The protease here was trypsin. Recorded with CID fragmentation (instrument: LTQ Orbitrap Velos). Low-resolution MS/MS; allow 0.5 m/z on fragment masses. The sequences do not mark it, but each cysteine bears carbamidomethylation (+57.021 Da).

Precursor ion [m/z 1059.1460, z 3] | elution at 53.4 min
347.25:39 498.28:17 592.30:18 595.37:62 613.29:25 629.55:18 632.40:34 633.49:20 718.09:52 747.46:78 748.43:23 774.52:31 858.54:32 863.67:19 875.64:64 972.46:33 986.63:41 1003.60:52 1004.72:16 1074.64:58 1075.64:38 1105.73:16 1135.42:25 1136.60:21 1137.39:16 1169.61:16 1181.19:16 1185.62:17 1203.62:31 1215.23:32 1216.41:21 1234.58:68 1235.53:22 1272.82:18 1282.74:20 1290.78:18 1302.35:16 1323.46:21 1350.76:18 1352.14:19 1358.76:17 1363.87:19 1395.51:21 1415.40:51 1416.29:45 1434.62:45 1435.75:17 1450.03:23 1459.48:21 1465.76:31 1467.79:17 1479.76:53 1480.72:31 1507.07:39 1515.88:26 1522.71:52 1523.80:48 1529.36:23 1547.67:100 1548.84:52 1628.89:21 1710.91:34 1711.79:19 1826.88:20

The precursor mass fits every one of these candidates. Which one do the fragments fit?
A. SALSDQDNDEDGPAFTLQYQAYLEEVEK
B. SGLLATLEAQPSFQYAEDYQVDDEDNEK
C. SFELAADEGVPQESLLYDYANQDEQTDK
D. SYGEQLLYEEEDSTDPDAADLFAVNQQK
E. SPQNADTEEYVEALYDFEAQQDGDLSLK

Pick E, SPQNADTEEYVEALYDFEAQQDGDLSLK. Per candidate, the matched b and y ions number 3 for A, 3 for B, 2 for C, 2 for D and 19 for E.

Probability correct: 99%
Ions assigned: 347.25 y3, 498.28 b5, 613.29 b6, 632.40 y6, 747.46 y7, 748.43 y7 13C, 774.52 b14 2+, 875.64 y8, 972.46 b9, 1003.60 y9, 1004.72 y9 13C, 1074.64 y10, 1075.64 y10 13C, 1135.42 b10, 1136.60 b10 13C, 1185.62 y11-H2O, 1203.62 y11, 1215.23 b21 2+, 1234.58 b11, 1235.53 b11 13C, 1272.82 b22 2+, 1350.76 y12, 1358.76 b24 2+, 1415.40 b25 2+, 1434.62 b13, 1435.75 b13 13C, 1465.76 y13, 1547.67 b14, 1548.84 b14 13C, 1628.89 y14, 1710.91 b15, 1711.79 b15 13C